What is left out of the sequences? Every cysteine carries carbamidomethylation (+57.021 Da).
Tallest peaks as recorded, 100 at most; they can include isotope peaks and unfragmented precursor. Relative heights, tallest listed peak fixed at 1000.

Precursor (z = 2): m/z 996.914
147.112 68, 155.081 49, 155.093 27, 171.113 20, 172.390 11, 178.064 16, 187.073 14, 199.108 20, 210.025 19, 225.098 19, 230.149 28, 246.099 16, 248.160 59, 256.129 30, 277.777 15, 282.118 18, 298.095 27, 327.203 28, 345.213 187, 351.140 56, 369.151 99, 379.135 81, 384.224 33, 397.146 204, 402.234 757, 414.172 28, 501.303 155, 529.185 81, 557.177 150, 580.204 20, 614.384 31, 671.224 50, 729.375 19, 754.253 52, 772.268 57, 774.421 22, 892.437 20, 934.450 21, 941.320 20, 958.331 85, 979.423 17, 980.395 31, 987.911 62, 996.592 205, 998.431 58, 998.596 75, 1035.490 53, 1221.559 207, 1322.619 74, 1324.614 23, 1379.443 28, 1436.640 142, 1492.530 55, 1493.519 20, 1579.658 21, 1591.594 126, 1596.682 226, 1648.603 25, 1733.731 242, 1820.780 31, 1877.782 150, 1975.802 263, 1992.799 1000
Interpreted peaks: y1 +K (147.112); y2 +T (248.160); y3 +P (345.213); y4 +G (402.234); y5 +V (501.303); y6 +L (614.384); y7 +C (774.421); y8 +C (934.450); y9 +T (1035.490); y11 +GE (1221.559); y12 +T (1322.619); y13 +N (1436.640); y14 +C (1596.682); y15 +H (1733.731); y16 +S (1820.780); y17 +G (1877.782); b4 (397.146); b5 +C (557.177); b6 +N (671.224); b7 +T (772.268); b9 +GE (958.331); b12 +TCC (1379.443); b13 +L (1492.530); b14 +V (1591.594); b15 +G (1648.603); y2-H2O (230.149); y3-H2O (327.203); y4-H2O (384.224); y14-NH3 (1579.658); b4-H2O (379.135); b7-H2O (754.253); a4 (369.151); a5 (529.185); precursor-H2O++ (987.911); int. GP (155.081); int. PT-CO (171.113); int. GE (187.073); int. PT (199.108); int. SH (225.098); int. GPT (256.129); int. GSH (282.118); int. HC (298.095)
Suggested sequence: DGSHCNTGETCCLVGPTK
Estimated confidence: very strong
Explained intensity: 67% | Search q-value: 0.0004 | Protein: Granulins domain-containing protein (NEMVEDRAFT_v1g223674, A7T870) | Position in protein: 88-105 | Species: Nematostella vectensis | Order taken from the database: G8-E9

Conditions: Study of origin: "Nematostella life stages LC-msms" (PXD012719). Material from Nematostella vectensis was analysed. The digest was prepared with trypsin. The mass spectrometer used for acquisition was Q Exactive. Peaks come from MaxQuant's processed lists, in which most multiply charged fragments are given as 1+.